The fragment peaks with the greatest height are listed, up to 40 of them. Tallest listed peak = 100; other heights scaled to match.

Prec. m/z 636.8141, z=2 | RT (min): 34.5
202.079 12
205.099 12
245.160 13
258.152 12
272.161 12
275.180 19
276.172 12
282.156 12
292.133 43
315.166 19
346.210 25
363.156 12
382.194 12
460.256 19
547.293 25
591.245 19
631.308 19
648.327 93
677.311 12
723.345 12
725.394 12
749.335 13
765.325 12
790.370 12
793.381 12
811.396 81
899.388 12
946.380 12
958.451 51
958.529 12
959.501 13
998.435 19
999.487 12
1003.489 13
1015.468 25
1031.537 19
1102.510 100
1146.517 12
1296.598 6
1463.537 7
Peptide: AVSGFYTSNAAGK [99%]
PTMs: none
Monoisotopic mass: 1271.6146 Da
Backbone bonds with an ion: 8 of 12
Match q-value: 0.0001
Observed mass: 1271.614 Da
Assigned peaks: 205.099 (GF internal); 315.166 (b4); 346.210 (y4); 460.256 (y5); 547.293 (y6); 631.308 (y7-NH3); 648.327 (y7); 793.381 (y8-H2O); 811.396 (y8); 958.451 (y9); 1015.468 (y10); 1102.510 (y11)

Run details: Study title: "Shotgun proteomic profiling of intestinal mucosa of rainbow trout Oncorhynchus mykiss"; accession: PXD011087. Source species: Oncorhynchus mykiss. Conditions of this sample: material: posterior intestinal mucosa; treatment: mock exposure (sterile tryptic soya broth); time: 3 days post exposure; extract: FASP tryptic digest. Proteolysis was carried out with trypsin. MS instrument: TripleTOF 5600.